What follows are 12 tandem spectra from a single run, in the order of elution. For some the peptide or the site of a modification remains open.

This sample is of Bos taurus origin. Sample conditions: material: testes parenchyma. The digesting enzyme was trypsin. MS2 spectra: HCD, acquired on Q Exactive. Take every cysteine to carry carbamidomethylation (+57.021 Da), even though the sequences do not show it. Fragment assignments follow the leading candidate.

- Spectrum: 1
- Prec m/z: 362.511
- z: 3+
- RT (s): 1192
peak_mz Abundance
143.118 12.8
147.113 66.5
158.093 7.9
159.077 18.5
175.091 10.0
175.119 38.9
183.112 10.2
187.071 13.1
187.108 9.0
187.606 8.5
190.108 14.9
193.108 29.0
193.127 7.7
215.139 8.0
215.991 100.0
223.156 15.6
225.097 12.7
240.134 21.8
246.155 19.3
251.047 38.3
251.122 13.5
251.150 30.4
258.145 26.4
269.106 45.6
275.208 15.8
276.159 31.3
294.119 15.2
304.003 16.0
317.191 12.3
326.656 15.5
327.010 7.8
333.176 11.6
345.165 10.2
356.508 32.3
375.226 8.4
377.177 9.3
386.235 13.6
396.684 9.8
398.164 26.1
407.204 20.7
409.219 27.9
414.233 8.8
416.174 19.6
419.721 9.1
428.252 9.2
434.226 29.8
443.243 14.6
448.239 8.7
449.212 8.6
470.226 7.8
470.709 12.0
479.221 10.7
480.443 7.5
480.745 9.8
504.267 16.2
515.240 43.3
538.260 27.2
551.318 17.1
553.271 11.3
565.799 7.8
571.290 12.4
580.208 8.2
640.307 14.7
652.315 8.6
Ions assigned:
  147.113 y1 +K
  276.159 y2 +E
  333.176 y3 +G
  434.226 y4 +T
  571.290 y5 +H
  409.219 y7++ +FV
  269.106 b2 +HM
  416.174 b3 +F
  515.240 b4 +V
  652.315 b5 +H
  326.656 b5++
  377.177 b6++ +T
  258.145 y2-H2O
  553.271 y5-H2O
  398.164 b3-H2O
  396.684 b7-H2O++
  356.508 prec-H2O+++
Proposed peptides:
* HMFVHTGEK	99%
Elemental formula: C48H72N14O13S

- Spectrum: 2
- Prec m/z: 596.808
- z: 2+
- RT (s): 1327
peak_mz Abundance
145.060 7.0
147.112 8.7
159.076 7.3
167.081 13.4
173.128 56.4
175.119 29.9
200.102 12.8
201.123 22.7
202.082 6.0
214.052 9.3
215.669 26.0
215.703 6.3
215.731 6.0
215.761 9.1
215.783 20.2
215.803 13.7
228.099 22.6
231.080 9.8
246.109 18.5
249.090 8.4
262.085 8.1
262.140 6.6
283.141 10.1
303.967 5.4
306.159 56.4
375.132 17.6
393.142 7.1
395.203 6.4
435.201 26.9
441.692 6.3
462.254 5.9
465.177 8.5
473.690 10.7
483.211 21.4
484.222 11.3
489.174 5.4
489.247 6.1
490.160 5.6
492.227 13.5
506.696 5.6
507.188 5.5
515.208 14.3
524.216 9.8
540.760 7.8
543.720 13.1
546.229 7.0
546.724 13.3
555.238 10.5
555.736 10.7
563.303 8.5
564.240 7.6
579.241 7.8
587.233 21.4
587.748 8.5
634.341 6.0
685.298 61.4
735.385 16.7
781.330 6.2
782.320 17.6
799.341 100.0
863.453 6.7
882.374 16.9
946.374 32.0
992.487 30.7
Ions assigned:
  147.112 y1 +K
  262.140 y2 +N(deam)
  462.254 y4 +TV
  563.303 y5 +T
  634.341 y6 +A
  735.385 y7 +T
  863.453 y8 +Q
  992.487 y9 +E
  201.123 b2 +TV
  173.128 a2
Proposed peptides:
* TVEQTATTVN(deam)K	95%
Elemental formula: C49H85N13O21

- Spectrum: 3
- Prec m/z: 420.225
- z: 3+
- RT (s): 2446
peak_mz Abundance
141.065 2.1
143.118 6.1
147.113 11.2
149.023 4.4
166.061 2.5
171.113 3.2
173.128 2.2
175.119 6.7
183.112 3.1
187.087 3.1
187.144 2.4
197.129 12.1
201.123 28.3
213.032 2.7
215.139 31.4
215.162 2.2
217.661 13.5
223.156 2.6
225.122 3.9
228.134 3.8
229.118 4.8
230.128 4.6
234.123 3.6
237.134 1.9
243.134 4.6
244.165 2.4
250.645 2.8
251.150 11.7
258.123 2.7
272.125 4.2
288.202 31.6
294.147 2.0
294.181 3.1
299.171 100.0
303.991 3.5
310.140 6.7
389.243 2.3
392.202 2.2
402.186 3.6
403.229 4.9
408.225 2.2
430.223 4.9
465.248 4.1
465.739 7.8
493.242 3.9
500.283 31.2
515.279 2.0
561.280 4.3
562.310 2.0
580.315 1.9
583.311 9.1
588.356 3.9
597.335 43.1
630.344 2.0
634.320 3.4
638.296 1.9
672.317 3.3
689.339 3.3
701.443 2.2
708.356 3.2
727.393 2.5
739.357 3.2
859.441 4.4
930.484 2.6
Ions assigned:
  147.113 y1 +K
  561.280 y4 +HNY
  689.339 y5 +Q
  859.441 y7 +GI
  430.223 y7++
  930.484 y8 +A
  465.739 y8++
  515.279 y9++ +V
  229.118 b2 +DI
  672.317 y5-NH3
  201.123 a2
Proposed peptides:
* DIVAGIQHNYK as its M+1 isotope	85%
Elemental formula: C56H88N16O17

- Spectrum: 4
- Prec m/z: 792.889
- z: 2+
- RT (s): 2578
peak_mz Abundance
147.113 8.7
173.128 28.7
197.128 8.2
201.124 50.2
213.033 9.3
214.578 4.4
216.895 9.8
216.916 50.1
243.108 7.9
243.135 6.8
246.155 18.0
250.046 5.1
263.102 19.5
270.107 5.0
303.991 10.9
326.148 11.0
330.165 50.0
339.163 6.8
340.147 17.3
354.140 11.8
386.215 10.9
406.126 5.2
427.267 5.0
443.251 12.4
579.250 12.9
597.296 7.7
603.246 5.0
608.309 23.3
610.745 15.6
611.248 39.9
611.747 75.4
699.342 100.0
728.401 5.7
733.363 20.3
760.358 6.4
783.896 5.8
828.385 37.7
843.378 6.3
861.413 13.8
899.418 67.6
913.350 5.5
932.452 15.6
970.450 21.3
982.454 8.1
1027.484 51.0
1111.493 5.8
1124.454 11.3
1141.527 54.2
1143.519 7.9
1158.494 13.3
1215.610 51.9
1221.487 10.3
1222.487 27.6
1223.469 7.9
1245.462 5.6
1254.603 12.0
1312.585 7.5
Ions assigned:
  386.215 y4
  699.342 y7 +PSE
  828.385 y8 +E
  899.418 y9 +A
  970.450 y10 +A
  1027.484 y11 +G
  1141.527 y12 +N
  1254.603 y13 +L
  201.124 b2 +SL
  330.165 b3 +E
  443.251 b4 +L
  1312.585 b14
  597.296 b6-NH3
  173.128 a2
  243.108 int(NGA)
  243.135 int(LE)
Proposed peptides:
* SLELNGAAEPSEGGPR as its M+1 isotope	99%
Elemental formula: C65H106N20O26

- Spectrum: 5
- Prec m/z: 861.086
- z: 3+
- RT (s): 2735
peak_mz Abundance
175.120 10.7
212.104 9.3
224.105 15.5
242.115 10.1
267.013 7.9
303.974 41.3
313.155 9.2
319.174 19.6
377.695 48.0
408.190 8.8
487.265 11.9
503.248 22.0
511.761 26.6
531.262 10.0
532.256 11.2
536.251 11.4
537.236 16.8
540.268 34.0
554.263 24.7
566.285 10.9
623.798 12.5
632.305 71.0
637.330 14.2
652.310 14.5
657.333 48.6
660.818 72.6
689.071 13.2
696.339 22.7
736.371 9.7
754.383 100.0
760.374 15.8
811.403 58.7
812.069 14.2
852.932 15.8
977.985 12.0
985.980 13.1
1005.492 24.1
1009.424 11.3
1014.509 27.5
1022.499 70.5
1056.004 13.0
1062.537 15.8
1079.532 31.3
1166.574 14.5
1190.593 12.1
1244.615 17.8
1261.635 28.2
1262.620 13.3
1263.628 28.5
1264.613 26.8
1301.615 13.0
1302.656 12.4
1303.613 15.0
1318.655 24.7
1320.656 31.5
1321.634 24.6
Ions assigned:
  175.120 y1 +R
  319.174 y3 +GS
  487.265 y5 +PA
  657.333 y7 +P(ox)G
  754.383 y8 +P
  377.695 y8++
  811.403 y9 +G
  1022.499 y11 +PN
  511.761 y11++
  1079.532 y12 +G
  540.268 y12++
  1166.574 y13 +S
  1263.628 y14 +P
  632.305 y14++
  1320.656 y15 +G
  660.818 y15++
  696.339 y16++ +A
  760.374 y18++ +GA
  985.980 y23++
  1014.509 y24++ +G
  1262.620 y29++
  554.263 b6
  1062.537 b12
  1190.593 b14 +GA
  1261.635 b15 +A
  1318.655 b16 +G
  736.371 y8-H2O
  1005.492 y11-NH3
  503.248 y11-NH3++
  531.262 y12-H2O++
  623.798 y14-NH3++
  1303.613 y15-NH3
  652.310 y15-NH3++
  536.251 b6-H2O
  537.236 b6-NH3
  1244.615 b15-NH3
  1301.615 b16-NH3
  212.104 int(PN)
  224.105 int(GPS-H2O)
  242.115 int(GPS)
  313.155 int(GPTG)
Proposed peptides:
* GENGPVGPTGPVGAAGPSGPNGPP(ox)GPAGSR	75%

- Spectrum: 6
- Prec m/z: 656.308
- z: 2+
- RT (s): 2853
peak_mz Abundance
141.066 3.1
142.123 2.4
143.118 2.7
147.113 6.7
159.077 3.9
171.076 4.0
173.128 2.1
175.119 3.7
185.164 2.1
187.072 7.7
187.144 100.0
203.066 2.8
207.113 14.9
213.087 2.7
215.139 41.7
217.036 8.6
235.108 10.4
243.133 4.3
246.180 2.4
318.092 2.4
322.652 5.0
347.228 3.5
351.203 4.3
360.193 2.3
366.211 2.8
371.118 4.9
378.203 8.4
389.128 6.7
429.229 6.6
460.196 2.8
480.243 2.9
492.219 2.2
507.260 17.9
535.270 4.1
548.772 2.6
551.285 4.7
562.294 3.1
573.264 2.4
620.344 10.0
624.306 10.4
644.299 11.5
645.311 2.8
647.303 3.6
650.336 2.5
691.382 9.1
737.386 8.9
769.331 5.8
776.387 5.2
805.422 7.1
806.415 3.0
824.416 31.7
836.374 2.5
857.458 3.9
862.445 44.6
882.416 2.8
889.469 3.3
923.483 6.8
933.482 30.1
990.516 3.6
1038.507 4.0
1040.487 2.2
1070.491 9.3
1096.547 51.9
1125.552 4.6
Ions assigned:
  147.113 y1 +K
  351.203 y3 +GF
  480.243 y4 +E
  551.285 y5 +A
  737.386 y7 +SV
  824.416 y8 +S
  923.483 y9 +V
  1038.507 y10 +D
  1125.552 y11 +S
  187.072 b2 +AD
  389.128 b4 +SD
  360.193 y7-H2O++
  806.415 y8-H2O
  371.118 b4-H2O
  159.077 a2
  647.303 prec-H2O++
Proposed peptides:
* ADSDVSSVAEGFK	75%

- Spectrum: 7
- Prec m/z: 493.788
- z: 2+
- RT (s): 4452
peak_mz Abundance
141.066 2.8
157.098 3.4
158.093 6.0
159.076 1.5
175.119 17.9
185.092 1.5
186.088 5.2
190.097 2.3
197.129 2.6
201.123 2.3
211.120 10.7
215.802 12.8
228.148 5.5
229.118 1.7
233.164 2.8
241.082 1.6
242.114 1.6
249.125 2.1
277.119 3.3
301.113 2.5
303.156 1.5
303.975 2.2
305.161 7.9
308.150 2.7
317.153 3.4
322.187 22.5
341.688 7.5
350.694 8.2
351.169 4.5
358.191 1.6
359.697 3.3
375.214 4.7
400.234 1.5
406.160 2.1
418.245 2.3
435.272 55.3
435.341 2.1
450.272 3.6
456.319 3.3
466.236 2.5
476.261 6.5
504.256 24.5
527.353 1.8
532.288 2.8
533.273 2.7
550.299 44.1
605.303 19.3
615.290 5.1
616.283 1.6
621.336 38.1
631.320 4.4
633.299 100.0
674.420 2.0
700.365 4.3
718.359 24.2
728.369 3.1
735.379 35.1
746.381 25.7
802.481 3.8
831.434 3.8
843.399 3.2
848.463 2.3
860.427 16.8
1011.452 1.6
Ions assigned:
  456.319 y4
  527.353 y5 +A
  674.420 y6 +F
  802.481 y8 +GA
  450.272 y9++ +P
  185.092 b2 +SP
  242.114 b3 +G
  157.098 a2
Proposed peptides:
* SPGAFAPLVK	65%

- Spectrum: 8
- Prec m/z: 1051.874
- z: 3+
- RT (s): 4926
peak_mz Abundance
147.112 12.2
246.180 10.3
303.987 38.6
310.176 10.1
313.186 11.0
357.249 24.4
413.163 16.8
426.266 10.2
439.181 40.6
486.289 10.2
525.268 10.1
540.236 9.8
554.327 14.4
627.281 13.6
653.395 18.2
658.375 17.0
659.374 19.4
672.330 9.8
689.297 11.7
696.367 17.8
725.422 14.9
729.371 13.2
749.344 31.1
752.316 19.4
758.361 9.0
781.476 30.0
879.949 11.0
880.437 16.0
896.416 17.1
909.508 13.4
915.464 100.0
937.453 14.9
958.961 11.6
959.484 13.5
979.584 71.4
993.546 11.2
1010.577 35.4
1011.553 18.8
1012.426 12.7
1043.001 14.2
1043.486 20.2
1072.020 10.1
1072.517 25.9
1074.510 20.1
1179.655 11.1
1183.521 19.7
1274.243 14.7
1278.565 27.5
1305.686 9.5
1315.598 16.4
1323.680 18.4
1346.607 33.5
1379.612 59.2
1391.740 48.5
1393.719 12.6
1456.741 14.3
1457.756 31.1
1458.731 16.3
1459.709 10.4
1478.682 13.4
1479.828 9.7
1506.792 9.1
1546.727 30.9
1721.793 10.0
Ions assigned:
  147.112 y1 +K
  357.249 y3 +PL
  486.289 y4 +E
  781.476 y7 +PVV
  979.584 y9 +PT
  1179.655 y11 +EA
  1391.740 y13 +PD
  696.367 y13++
  915.464 y17++
  958.961 y18++ +S
  1072.020 y20++ +PE
  313.186 b4
  426.266 b5 +L
  554.327 b6 +Q
  653.395 b7 +V
  909.508 b9 +QQ
  1010.577 b10 +T
  1323.680 b13 +PES
  993.546 b10-NH3
  1305.686 b13-H2O
  413.163 int(PDEA)
  439.181 int(PPED)
  1072.517 y20++ iso1
Proposed peptides:
* AGALLQVQQTPESPPEDPDEAPTPVVEPLK as its M+1 isotope	99%
Elemental formula: C139H222N34O49

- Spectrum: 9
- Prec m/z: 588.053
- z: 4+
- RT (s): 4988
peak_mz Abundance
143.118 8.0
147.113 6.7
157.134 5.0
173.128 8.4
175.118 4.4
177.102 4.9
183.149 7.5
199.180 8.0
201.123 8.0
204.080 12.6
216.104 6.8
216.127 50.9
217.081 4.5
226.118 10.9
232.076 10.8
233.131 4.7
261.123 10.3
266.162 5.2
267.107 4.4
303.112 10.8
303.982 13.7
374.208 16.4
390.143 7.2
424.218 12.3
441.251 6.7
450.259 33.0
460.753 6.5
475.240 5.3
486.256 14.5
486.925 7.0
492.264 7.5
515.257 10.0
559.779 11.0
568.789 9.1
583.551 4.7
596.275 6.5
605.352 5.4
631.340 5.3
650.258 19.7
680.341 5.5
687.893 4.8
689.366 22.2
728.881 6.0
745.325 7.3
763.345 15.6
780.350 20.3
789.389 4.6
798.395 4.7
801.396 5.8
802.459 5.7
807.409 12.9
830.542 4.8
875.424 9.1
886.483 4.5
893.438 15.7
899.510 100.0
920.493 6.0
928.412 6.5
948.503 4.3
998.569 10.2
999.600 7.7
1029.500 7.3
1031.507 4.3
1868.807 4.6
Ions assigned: none made
Proposed peptides: no confident match

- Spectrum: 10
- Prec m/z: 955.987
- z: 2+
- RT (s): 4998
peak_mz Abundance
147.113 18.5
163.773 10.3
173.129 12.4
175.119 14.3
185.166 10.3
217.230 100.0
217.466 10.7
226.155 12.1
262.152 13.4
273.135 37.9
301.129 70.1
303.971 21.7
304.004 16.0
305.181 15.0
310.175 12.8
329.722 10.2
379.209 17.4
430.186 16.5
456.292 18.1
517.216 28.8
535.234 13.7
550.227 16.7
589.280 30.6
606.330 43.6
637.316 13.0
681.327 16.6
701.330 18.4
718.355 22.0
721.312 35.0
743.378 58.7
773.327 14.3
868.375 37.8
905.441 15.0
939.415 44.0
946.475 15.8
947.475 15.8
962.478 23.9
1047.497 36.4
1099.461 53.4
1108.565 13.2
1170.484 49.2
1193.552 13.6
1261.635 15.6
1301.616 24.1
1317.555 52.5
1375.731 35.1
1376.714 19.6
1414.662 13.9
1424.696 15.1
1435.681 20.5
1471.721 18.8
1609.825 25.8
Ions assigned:
  147.113 y1 +K
  305.181 y3 +GT
  681.327 y6 +FND
  1108.565 y10
  1375.731 y13 +PGL
  1609.825 y15 +FS
  301.129 b2 +HY
  535.234 b4 +FS
  1376.714 b12
  905.441 y8-NH3
  1261.635 y12-NH3
  430.186 b3-H2O
  517.216 b4-H2O
  273.135 a2
  946.475 prec-H2O++
Proposed peptides:
* HYFSPGLSVQLFNDGTK as its M+1 isotope	75%

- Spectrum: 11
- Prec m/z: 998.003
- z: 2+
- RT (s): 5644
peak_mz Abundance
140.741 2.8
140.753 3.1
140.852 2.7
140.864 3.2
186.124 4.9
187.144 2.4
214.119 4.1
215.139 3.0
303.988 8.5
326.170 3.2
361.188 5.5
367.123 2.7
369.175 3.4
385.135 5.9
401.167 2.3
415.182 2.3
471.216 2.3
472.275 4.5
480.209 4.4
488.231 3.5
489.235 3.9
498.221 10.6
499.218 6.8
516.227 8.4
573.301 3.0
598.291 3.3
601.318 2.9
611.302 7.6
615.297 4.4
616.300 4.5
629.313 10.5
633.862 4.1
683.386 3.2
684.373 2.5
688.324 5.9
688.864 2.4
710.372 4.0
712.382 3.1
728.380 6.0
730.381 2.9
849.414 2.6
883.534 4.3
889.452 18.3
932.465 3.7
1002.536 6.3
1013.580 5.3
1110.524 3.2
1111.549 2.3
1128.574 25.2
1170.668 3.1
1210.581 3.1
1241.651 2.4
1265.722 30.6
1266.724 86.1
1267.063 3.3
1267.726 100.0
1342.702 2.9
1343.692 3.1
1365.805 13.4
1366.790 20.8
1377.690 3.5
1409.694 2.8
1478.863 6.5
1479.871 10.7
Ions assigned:
  573.301 y6
  688.324 y7 +N(deam)
  932.465 y9 +MI
  1128.574 y11 +PV
  1241.651 y12 +L
  1342.702 y13 +T
  214.119 b2 +NV
  361.188 b3 +F
  1111.549 y11-NH3
  849.414 b7-H2O
  186.124 a2
Proposed peptides:
* NVFYETLPVMIN(deam)GNGPTK	75%

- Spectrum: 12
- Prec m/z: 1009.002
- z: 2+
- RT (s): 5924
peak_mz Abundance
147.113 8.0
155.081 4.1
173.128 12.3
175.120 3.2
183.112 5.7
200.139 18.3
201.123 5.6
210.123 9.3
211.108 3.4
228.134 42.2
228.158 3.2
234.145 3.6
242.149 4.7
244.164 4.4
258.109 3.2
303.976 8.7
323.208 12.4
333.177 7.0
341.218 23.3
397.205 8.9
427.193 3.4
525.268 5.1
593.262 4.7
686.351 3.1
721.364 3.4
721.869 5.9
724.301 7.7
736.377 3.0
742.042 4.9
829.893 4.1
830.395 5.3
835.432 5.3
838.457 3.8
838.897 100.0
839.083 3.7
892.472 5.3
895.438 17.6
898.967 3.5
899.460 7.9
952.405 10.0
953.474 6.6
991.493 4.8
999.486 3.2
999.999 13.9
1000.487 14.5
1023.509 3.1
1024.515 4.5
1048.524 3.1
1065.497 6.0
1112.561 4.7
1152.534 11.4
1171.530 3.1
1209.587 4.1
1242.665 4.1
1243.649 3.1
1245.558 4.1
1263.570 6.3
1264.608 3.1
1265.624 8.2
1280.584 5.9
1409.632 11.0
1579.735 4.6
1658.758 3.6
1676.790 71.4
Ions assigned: none made
Proposed peptides: no confident match